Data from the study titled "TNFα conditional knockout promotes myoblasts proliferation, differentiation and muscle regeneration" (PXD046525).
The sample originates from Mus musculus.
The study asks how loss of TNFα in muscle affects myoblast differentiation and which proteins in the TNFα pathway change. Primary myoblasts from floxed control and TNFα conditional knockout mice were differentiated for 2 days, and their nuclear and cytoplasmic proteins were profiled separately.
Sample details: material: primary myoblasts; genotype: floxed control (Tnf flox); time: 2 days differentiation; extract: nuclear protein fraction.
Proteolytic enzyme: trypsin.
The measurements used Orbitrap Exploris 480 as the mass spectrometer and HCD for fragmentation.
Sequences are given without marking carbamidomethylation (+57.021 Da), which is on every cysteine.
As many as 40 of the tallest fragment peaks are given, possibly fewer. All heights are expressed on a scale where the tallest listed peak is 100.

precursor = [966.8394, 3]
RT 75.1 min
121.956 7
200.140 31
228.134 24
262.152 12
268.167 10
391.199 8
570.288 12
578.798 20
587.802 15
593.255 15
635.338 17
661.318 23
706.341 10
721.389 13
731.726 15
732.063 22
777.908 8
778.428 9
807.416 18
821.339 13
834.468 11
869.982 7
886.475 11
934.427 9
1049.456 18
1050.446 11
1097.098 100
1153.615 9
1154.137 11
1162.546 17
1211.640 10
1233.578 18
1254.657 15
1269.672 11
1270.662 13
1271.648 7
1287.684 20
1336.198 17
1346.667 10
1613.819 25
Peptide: NIYSDIPPQVPVRPISYTPSIPSDSR [about even, 60%]; other [about even, 40%]
Precursor neutral mass: 2897.496 Da
Fragment ions: a(2) (200.140); b(2) (228.134); y(2) (262.152); b(3) (391.199); b(5) (593.255); b(6) (706.341); y(16)(2+) (886.475); y(20)(2+) (1097.098); y(21)(2+) (1153.615); y(23)(2+) (1254.657); y(24)(2+) (1336.198)